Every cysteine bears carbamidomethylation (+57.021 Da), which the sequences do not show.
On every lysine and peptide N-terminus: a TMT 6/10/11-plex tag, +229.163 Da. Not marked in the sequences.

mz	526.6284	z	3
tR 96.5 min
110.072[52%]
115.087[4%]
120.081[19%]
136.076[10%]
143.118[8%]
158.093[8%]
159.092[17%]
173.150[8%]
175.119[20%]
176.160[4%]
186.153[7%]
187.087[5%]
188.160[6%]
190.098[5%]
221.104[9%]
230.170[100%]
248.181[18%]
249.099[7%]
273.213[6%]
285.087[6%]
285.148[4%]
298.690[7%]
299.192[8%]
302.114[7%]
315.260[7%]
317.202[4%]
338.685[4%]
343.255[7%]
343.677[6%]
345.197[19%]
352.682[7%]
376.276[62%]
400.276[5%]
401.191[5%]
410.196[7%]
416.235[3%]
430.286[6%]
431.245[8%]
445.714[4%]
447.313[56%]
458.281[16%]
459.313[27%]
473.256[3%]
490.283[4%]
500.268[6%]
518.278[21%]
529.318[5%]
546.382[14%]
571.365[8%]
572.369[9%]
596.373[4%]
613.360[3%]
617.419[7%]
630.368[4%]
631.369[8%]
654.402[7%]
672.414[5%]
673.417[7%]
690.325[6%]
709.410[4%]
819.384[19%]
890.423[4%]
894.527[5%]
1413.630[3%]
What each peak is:
376.276  y_1 +K
447.313  y_2 +A
546.382  y_3 +V
617.419  y_4 +A
317.202  b_1 +S
431.245  b_3 +GG
518.278  b_4 +S
819.384  b_6 +WD
890.423  b_7 +A
430.286  y_2-NH3
500.268  b_4-H2O
490.283  a_4
159.092  W immonium
230.170  cleaved tag
Interpretation: SGGSWDAAAVAK [secure, 99%]
Modified residues: only the fixed ones
Calculated monoisotopic mass: 1576.8615 Da
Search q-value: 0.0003
Protein's organism: Emiliania huxleyi
Neutral mass: 1576.863 Da
Residues the ladder does not order: W5-D6

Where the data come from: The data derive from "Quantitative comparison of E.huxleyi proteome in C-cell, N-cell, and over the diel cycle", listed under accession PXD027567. The sample material stems from Emiliania huxleyi. enzyme=trypsin. The measurements used Q Exactive HF as the mass spectrometer and HCD for fragmentation.